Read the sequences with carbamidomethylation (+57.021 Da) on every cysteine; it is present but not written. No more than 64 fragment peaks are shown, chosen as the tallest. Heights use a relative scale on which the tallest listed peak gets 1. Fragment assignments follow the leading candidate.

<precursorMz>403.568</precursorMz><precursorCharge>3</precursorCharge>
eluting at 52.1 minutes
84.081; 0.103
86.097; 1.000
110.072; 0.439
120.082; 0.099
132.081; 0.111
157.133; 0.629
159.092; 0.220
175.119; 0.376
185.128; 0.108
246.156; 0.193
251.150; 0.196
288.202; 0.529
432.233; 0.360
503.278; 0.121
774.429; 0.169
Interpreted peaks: 86.10: immonium L/I, 157.13: a2, 110.07: immonium H, 175.12: y1, 432.23: y3, 159.09: immonium W, 251.15: internal IH, 246.16: y2, 774.43: y7, 503.28: y4, 185.13: b2
Peptide matches:
1. ALIHGLTAWAR: 99%
Modifications: none
Chemical formula: C56H89N17O13
Matched intensity: 82%
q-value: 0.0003
Measured neutral mass: 1207.682 Da
Residues the ladder does not order: A1-L2, I3-H4, G5-T7

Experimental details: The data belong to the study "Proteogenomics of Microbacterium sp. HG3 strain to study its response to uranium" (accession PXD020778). The biological material was derived from Microbacterium sp. Sample conditions: strain: HG3. Cleavage enzyme: trypsin. Data acquired on Q Exactive HF.